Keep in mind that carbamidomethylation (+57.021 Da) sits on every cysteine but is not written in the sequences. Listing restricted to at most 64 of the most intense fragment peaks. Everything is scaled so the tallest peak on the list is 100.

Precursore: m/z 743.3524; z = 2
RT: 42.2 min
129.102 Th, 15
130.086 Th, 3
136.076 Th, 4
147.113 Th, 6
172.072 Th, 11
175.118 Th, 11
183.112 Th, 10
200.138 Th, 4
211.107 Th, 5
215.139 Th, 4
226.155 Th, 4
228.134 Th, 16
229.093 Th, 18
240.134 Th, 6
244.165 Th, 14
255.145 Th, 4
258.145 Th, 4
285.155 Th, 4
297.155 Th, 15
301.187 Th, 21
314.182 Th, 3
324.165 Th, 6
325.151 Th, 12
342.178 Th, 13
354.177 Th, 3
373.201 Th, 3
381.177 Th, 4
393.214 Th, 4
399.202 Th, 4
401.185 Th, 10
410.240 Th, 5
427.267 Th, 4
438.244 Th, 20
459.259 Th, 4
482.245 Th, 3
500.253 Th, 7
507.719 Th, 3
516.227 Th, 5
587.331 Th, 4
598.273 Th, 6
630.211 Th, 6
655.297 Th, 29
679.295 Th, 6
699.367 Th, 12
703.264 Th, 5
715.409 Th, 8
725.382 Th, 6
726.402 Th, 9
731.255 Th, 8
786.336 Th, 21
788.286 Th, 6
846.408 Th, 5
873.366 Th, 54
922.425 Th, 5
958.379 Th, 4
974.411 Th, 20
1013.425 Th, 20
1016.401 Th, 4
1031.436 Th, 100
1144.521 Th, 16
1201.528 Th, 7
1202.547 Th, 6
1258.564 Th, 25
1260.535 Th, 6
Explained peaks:
| m/z | ion |
|---|---|
| 147.113 | y1 +K |
| 244.165 | y2 +P |
| 301.187 | y3 +G |
| 438.244 | y4 +H |
| 598.273 | y5 +C |
| 655.297 | y6 +G |
| 786.336 | y7 +M |
| 873.366 | y8 +S |
| 974.411 | y9 +T |
| 1031.436 | y10 +G |
| 516.227 | y10++ |
| 1144.521 | y11 +L |
| 1258.564 | y13 +GG |
| 228.134 | b2 +LN |
| 285.155 | b3 +G |
| 342.178 | b4 +G |
| 129.102 | y1-H2O |
| 130.086 | y1-NH3 |
| 226.155 | y2-H2O |
| 1013.425 | y10-H2O |
| 211.107 | b2-NH3 |
| 324.165 | b4-H2O |
| 325.151 | b4-NH3 |
| 200.138 | a2 |
| 314.182 | a4 |
| 172.072 | int NG |
| 229.093 | int NGG |
Assignment: LNGGLGTSMGCHGPK
How sure: very strong
Error: +2.6 ppm | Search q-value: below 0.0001 | Observed mass: 1484.690 Da

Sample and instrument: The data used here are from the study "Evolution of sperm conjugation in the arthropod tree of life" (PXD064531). The sample: organism: Cuerna striata; material: spermatostyles (pooled from several males); extract: SDS-PAGE gel slice, in-gel tryptic digest; fraction: gel slice 2. The enzyme used for digestion was trypsin. Acquisition instrument: Orbitrap Fusion Lumos.